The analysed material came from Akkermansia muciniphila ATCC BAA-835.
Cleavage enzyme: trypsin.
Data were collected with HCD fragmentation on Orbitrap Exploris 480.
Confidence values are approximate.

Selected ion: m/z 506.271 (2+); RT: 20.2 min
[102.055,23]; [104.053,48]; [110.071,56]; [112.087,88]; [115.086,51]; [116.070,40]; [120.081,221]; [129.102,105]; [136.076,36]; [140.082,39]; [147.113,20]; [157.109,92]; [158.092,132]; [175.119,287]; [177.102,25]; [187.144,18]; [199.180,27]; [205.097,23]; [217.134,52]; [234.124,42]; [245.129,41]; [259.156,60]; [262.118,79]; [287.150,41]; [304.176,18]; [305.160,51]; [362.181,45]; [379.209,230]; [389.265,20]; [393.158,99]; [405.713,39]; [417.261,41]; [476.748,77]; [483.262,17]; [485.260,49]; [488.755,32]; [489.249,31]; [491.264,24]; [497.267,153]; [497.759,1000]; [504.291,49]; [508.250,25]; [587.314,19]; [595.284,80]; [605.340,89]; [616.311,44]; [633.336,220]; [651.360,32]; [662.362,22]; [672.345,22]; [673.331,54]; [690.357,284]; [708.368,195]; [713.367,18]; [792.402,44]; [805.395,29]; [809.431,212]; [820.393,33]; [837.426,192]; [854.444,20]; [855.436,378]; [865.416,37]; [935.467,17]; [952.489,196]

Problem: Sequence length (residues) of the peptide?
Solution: Its length is 8 residues.

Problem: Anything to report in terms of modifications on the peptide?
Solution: No, there is none to report.

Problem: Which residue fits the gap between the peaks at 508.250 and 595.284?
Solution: The two peaks differ by 87.034; this matches serine (S), residue mass 87.032.

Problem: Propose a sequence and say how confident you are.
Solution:
1) RFLSEGFR (high, 99%)

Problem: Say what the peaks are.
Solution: {"imm. E": 102.055, "imm. R-NH3": 112.087, "imm. F": 120.081, "y1-H2O": 157.109, "y1-NH3": 158.092, "y1": 175.119, "int. GF-CO": 177.102, "int. GF": 205.097, "b2-NH3": 287.150, "b2": 304.176, "y2-NH3": 305.160, "y3-NH3": 362.181, "y3": 379.209, "a3": 389.265, "b3": 417.261, "precursor-H2O++": 497.267, "precursor-NH3++": 497.759, "b4": 504.291, "y4": 508.250, "y5": 595.284, "a5": 605.340, "b5-NH3": 616.311, "b5": 633.336, "a6": 662.362, "b6-H2O": 672.345, "b6-NH3": 673.331, "b6": 690.357, "y6": 708.368, "a7": 809.431, "b7-NH3": 820.393, "b7": 837.426, "y7": 855.436}